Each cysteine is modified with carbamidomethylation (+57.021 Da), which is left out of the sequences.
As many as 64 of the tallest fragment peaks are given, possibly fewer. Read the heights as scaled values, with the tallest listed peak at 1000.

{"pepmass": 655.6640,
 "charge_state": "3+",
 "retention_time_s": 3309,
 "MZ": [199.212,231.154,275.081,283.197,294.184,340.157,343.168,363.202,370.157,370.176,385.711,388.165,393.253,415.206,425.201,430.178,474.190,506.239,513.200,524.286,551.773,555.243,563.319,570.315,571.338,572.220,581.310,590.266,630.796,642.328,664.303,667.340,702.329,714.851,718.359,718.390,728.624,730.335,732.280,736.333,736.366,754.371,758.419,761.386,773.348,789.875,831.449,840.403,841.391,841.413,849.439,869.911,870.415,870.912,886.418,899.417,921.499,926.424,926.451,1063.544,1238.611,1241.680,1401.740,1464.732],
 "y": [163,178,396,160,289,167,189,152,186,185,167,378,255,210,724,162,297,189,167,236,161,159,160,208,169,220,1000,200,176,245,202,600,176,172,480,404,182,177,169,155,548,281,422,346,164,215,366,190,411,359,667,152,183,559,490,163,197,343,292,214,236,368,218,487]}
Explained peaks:
581.310 y5
1464.732 y13
718.359 y6
841.391 y15++
275.081 internal GCG
388.165 internal LGCG
831.449 y7
761.386 y14++
926.451 y17++
294.184 y2
393.253 y3
524.286 y4
1063.544 y9
870.415 y16++ isotope
869.911 y16++
Leading candidate: ILGCGLNSSTMLHGMVFK 99%
Mods: only the fixed ones; Calculated monoisotopic mass: 1963.9682 Da; Mass error: +1.0 ppm; Intensity explained: 30%; Backbone bonds with an ion: 12 of 17; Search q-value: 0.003; Precursor neutral mass: 1963.970 Da; Stretches of unproven order: L6-S9, T10-M11, F17-K18

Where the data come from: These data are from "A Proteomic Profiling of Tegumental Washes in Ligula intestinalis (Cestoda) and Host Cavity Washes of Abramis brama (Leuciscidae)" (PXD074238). Washes in PBS with protease inhibitors; SDS lysis, TCEP reduction, chloroacetamide alkylation, S-Trap trypsin digestion; nano-LC on Aurora C18 column, 70-min gradient; timsTOF Pro positive-mode DDA-PASEF. The sample: extract: PBS wash with protease inhibitors. Proteolytic enzyme: trypsin. Instrument | timsTOF Pro.